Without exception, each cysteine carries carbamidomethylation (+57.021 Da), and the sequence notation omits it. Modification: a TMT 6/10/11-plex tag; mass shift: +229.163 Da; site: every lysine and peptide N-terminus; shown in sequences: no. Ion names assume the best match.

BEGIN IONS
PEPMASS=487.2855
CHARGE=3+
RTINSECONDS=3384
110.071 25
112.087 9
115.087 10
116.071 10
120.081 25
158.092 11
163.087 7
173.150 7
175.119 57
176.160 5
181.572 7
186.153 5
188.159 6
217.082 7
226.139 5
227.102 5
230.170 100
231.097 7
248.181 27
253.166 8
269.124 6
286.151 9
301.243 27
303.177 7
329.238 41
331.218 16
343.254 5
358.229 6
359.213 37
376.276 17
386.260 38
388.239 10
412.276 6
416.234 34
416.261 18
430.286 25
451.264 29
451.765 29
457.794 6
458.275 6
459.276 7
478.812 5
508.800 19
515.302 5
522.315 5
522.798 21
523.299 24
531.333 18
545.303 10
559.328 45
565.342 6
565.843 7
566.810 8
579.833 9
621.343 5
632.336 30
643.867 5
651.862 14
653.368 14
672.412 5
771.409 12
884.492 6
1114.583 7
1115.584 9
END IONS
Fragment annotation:
175.119,y1 +R
303.177,y2 +Q
416.261,y3 +L
545.303,y4 +E
632.336,y5 +S
451.264,y7++ +LR
329.238,b1 +V
430.286,b2 +T
559.328,b3 +E
672.412,b4 +L
458.275,b6++ +RS
522.798,b7++ +E
158.092,y1-NH3
286.151,y2-NH3
771.409,y6-NH3
884.492,y7-NH3
1114.583,y9-NH3
412.276,b2-H2O
301.243,a1
531.333,a3
112.087,imm R-NH3
230.170,whole tag
451.765,y7++ M+1
523.299,b7++ M+1
1115.584,y9-NH3 M+1
Rank 1: VTELRSELQR [0.99]
Modified residues: only the fixed ones | Formula: C59[13C]4H111N18[15N]O20 | Calculated mass: 1458.8357 Da | Bonds covered: 9 of 9 | Observed mass: 1458.835 Da

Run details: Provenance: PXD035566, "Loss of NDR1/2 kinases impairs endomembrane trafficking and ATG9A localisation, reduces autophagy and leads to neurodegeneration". This sample is of Mus musculus origin. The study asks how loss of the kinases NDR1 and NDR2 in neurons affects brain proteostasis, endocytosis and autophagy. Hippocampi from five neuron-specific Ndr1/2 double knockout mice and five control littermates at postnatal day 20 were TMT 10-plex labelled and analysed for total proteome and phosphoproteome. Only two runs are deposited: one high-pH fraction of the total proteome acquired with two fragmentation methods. Experimental condition: strain: C57BL/6J background; material: hippocampus; time: postnatal day 20; extract: total proteome (phospho-enrichment flow-through), high-pH reversed-phase fraction; tmt mix: 5 control and 5 Ndr1/2 double knockout hippocampi; fraction: high-pH fraction 4. The peptides result from digestion with trypsin. The spectra come from Orbitrap Eclipse, and fragmentation was by HCD.